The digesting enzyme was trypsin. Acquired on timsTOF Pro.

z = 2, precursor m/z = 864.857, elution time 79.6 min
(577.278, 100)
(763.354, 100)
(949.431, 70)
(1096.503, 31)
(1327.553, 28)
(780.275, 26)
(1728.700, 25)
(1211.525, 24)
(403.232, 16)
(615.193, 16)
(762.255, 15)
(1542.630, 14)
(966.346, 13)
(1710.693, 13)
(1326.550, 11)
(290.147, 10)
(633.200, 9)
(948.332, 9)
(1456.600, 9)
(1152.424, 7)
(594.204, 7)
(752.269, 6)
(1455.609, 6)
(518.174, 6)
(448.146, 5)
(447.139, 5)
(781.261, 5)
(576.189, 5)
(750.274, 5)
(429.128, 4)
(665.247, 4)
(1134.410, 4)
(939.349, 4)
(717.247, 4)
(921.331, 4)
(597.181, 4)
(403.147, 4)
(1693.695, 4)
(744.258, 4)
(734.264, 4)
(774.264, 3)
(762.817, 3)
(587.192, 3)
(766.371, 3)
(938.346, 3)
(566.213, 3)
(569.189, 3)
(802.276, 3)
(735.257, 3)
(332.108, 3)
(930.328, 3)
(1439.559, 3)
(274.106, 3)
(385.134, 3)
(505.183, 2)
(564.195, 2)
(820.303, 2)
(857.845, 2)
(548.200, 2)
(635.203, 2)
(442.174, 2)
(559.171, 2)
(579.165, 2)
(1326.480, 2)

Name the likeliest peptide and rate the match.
{"GESEDDFWWC[Propionamide]IDR": "99%"}

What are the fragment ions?
274.106: b(3)+, 290.147: y(2)+, 332.108: int. SED, 385.134: b(4)-H2O+, 403.147: b(4)+, 403.232: y(3)+, 447.139: int. SEDD, 518.174: b(5)+, 577.278: y(4)+, 615.193: b(6)-H2O+, 633.200: b(6)+, 752.269: a(7)+, 762.255: b(7)-H2O+, 762.817: y(11)-H2O++, 763.354: y(5)+, 780.275: b(7)+, 948.332: b(8)-H2O+, 949.431: y(6)+, 966.346: b(8)+, 1096.503: y(7)+, 1134.410: b(9)-H2O+, 1152.424: b(9)+, 1211.525: y(8)+, 1326.480: b(10)+, 1326.550: y(9)+, 1439.559: b(11)+, 1455.609: y(10)+, 1456.600: y(10)+ isotope, 1542.630: y(11)+, 1728.700: precursor+